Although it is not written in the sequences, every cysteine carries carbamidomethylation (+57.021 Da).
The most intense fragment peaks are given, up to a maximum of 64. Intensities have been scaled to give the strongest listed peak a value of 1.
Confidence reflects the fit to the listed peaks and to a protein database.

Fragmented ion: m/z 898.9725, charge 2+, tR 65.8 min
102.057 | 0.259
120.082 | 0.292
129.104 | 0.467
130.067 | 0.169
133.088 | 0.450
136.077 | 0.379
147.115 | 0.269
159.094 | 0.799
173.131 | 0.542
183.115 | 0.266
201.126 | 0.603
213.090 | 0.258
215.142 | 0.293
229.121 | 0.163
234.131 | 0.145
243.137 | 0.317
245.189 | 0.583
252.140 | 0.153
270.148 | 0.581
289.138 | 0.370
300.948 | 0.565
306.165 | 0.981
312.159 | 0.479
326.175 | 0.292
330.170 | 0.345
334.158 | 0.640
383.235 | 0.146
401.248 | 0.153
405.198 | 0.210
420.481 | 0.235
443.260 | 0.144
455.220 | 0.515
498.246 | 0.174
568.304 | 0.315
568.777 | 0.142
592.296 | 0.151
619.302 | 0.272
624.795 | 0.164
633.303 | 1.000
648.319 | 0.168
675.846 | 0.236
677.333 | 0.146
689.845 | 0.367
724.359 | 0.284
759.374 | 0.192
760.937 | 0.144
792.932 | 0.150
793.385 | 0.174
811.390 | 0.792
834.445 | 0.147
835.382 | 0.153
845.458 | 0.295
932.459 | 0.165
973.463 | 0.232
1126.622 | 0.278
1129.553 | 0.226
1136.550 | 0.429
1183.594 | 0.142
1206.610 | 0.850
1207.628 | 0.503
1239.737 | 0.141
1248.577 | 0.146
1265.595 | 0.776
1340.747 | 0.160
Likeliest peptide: WFADKYPDIELSSLL (0.99)
PTMs: none | Elemental formula: C86H125N17O25 | Monoisotopic mass: 1795.9033 Da | Precursor mass error: +15.1 ppm | Explained intensity: 50% | Backbone bonds with an ion: 8 of 14 | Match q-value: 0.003 | From protein: Peptide chain release factor 3 (prfC, A0A2R7ZZD4) | Residues: 511-525 | Residues the ladder does not order: W1-F2, D4-K5, P7-I9
Assigned peaks: 102.057 Imm-E, 120.082 Imm-F, 136.077 Imm-Y, 159.094 Imm-W, 245.189 y2, 306.165 a2, 312.159 ELS-H2O internal, 326.175 PDI internal, 330.170 ELS internal, 334.158 b2, 401.248 y4-H2O, 405.198 b3, 455.220 PDIE internal, 568.304 PDIEL internal, 568.777 b9²⁺, 624.795 b10-NH3²⁺, 633.303 b10²⁺, 648.319 b5, 689.845 b11²⁺, 724.359 b12-H2O²⁺, 793.385 b6-H2O, 811.390 b6, 1136.550 b9, 1248.577 b10-NH3, 1265.595 b10

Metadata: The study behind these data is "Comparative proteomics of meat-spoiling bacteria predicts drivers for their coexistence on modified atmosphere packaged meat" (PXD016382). Experimental condition: material: bacterial cells; medium: meat simulation medium; time: exponential growth phase. Enzyme: trypsin. Fragmentation: HCD; instrument: Q Exactive HF-X.